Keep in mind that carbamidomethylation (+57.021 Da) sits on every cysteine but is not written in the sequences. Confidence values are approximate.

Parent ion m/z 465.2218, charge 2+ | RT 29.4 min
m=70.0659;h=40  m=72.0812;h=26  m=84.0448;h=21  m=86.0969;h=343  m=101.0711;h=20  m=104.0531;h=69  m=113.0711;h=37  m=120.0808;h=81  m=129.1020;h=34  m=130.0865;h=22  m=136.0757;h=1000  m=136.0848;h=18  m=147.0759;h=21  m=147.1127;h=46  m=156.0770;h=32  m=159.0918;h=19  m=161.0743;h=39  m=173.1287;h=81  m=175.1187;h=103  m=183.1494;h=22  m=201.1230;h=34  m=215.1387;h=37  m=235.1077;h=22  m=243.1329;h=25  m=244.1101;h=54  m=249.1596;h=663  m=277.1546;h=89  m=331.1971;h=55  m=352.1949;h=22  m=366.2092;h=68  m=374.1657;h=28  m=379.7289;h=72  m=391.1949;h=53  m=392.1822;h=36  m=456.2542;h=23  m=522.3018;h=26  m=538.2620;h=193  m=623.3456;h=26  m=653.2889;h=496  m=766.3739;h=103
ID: YLDFSER (99%)
Formula: C42H60N10O14
Calculated monoisotopic mass: 928.4290 Da
Mass error: +0.0 ppm
Bonds covered: 5 of 6
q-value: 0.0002
Protein's organism: Psylliodes chrysocephalus
Precursor neutral mass: 928.429 Da
Fragment assignments: 84.0448 imm(E-18); 86.0969 imm(L/I); 120.0808 imm(F); 136.0757 imm(Y); 175.1187 y1; 235.1077 int FS; 249.1596 a2; 277.1546 b2; 391.1949 y3; 392.1822 b3; 538.2620 y4; 653.2889 y5; 766.3739 y6

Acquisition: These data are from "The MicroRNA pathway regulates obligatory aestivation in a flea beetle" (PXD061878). The material is from Psylliodes chrysocephalus. Experimental condition: material: whole body, adult females (pool of 4). Proteolysis was carried out with trypsin. Fragmentation was carried out by HCD, with Q Exactive as the instrument.